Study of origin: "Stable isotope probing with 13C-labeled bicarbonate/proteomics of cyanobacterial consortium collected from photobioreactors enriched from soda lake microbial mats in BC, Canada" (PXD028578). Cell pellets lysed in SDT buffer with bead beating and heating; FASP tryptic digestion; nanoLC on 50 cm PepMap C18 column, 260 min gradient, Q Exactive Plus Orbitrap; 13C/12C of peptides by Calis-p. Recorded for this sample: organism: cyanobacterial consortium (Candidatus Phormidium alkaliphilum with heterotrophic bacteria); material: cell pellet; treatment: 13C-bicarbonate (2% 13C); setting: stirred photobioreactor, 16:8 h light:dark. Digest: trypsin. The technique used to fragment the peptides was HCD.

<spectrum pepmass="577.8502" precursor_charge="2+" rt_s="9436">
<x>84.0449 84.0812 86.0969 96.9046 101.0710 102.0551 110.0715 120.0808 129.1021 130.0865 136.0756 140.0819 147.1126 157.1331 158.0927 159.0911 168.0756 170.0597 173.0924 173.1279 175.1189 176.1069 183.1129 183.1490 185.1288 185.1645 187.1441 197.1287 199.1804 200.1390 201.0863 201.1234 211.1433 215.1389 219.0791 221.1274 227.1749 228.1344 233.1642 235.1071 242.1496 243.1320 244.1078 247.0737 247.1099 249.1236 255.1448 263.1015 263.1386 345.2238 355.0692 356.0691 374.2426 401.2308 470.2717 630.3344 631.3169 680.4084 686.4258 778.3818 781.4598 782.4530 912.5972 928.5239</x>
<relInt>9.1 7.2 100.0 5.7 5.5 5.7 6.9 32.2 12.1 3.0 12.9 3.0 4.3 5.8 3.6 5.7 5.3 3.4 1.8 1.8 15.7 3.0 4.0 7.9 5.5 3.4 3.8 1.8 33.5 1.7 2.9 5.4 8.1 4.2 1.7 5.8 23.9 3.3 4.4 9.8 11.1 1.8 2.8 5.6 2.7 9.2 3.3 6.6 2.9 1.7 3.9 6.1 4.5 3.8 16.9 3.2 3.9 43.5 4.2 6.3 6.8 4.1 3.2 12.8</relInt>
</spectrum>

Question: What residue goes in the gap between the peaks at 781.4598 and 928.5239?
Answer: Between the peaks lies a gap of 147.0641, matching phenylalanine (F), for which the residue mass is 147.0684.

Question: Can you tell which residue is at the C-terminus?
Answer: Arginine [R].

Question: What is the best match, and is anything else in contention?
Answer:
#1 LLFTPIPTPR (0.99)

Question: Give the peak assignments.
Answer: {"imm. L/I": 86.0969, "imm. F": 120.0808, "y1-NH3": 158.0927, "y1": 175.1189, "PI-CO internal": 183.1490, "a2": 199.1804, "PI internal": 211.1433, "FT-CO internal": 221.1274, "b2": 227.1749, "FT internal": 249.1236, "y2-NH3": 255.1448, "b3": 374.2426, "y4": 470.2717, "y6": 680.4084, "y7": 781.4598, "y8": 928.5239}

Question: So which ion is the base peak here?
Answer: m/z 86.0969 is imm. L/I: the immonium ion of leucine or isoleucine.

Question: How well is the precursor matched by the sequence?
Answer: With a calculated m/z of 577.8502, the error comes to -0.1 ppm.

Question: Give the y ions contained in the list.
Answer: y1, y4, y6, y7 and y8.